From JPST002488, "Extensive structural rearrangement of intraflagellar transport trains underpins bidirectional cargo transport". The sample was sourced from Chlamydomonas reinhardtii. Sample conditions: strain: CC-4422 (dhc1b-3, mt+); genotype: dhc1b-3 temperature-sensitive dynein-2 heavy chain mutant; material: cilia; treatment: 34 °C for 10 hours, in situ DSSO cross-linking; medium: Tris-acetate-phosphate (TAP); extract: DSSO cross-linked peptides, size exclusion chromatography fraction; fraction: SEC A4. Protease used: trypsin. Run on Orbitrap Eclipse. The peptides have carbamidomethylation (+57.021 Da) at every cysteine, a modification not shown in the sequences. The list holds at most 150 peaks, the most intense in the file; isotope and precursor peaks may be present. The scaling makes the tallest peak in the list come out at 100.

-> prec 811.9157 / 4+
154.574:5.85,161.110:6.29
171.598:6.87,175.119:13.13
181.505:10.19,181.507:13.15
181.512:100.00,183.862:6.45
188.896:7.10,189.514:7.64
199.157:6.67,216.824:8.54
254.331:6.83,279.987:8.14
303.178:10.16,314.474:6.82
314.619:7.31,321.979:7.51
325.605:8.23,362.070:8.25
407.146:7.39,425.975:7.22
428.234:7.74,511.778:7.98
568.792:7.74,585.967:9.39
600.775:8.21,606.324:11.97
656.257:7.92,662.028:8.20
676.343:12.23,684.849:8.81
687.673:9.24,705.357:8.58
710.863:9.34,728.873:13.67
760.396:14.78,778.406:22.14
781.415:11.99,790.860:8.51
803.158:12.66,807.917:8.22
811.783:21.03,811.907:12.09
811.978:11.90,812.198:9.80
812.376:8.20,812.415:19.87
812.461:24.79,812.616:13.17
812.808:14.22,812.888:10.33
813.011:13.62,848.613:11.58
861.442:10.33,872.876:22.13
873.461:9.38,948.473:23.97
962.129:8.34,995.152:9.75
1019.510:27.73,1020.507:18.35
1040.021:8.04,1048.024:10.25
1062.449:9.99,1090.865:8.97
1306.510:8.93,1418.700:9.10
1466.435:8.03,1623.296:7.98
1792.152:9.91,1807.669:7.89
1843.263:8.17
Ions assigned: 175.119 -> y_1, 303.178 -> y_2, 760.396 -> y_6, 861.442 -> y_7, 948.473 -> y_8, 1019.510 -> y_9, 606.324 -> b_12^2+, 728.873 -> b_15^2+, 778.406 -> b_16^2+, 1048.024 -> b_22-H2O^2+, 1020.507 -> y_9 isotope
Possible peptides:
1. QLAVAREEAAATSSAVAEAQASLASTSQELQR (prob. 0.90)
Modified residues: none | Calculated monoisotopic mass: 3243.6331 Da | Bond coverage: 9 of 31 | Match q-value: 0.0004 | Taxon: Chlamydomonas reinhardtii | Measured neutral mass: 3243.634 Da | Order taken from the database: Q1-T12, S13-A15, A17-L23, S27-L30